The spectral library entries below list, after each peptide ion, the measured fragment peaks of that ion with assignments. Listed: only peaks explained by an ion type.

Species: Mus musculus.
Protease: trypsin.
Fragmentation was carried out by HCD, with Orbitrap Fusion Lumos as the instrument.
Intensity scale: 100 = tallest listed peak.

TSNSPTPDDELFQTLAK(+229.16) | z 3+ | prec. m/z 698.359
- 120.081/38 "immonium F"
- 161.092/3 "a2+"
- 167.082/2 "int SP-H2O"
- 171.113/4 "int PT-CO"
- 174.087/2 "int SN-CO"
- 184.072/1 "int SN-H2O"
- 185.092/3 "int SP"
- 187.144/7 "int TL-CO"
- 189.087/5 "b2+"
- 199.108/3 "int PT"
- 202.082/6 "int SN"
- 202.119/1 "int QT-CO"
- 212.103/6 "int QT-H2O"
- 213.087/5 "int PD"
- 215.139/3 "int TL"
- 230.114/2 "int QT"
- 230.170/14 "intact tag"
- 243.134/2 "int EL"
- 245.077/4 "int DE"
- 276.134/5 "int FQ"
- 285.119/1 "b3-H2O+"
- 289.115/2 "int SNS"
- 303.130/3 "b3+"
- 328.114/16 "int PDD"
- 358.161/3 "int DEL"
- 359.171/5 "int FQT-H2O"
- 360.104/2 "int DDE"
- 362.167/1 "a4+"
- 372.152/3 "b4-H2O+"
- 376.276/47 "y1+"
- 377.182/2 "int FQT"
- 386.250/2 "y5-H2O++"
- 390.162/7 "b4+"
- 411.188/2 "int PTPD"
- 429.162/6 "int TPDD"
- 447.313/100 "y2+"
- 457.157/19 "int PDDE"
- 469.204/2 "b5-H2O+"
- 487.217/1 "b5+"
- 526.216/4 "int PTPDD"
- 560.397/35 "y3+"
- 570.242/11 "int PDDEL"
- 588.263/5 "b6+"
- 643.434/2 "y4-H2O+"
- 655.257/3 "int PTPDDE"
- 661.444/40 "y4+"
- 717.309/4 "int PDDELF"
- 771.492/7 "y5-H2O+"
- 772.482/9 "y5-NH3+"
- 789.503/12 "y5+"
- 918.560/6 "y6-H2O+"
- 936.570/7 "y6+"
- 1026.400/4 "b10-H2O+"
- 1027.394/5 "b10-NH3+"
- 1044.409/5 "b10+"
- 1139.484/2 "b11-H2O+"
- 1157.494/3 "b11+"
- 1158.497/4 "b11+ isotope"
- 1287.545/2 "b12-NH3+"
How sure: confident, 99%

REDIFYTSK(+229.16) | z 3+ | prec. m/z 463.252
- 120.081/40 "immonium F"
- 136.076/62 "immonium Y"
- 230.170/13 "intact tag"
- 237.123/2 "int YT-CO"
- 265.118/1 "int YT"
- 269.125/2 "b2-NH3+"
- 286.151/3 "b2+"
- 376.276/27 "y1+"
- 383.168/2 "b3-H2O+"
- 384.152/12 "b3-NH3+"
- 401.178/100 "b3+"
- 445.298/3 "y2-H2O+"
- 486.268/4 "a4+"
- 497.236/3 "b4-NH3+"
- 514.262/45 "b4+"
- 546.345/3 "y3-H2O+"
- 564.356/38 "y3+"
- 633.336/41 "a5+"
- 644.304/3 "b5-NH3+"
- 661.331/42 "b5+"
- 709.409/6 "y4-H2O+"
- 727.419/7 "y4+"
- 796.399/18 "a6+"
- 824.394/5 "b6+"
- 907.430/1 "b7-H2O+"
How sure: confident, 99%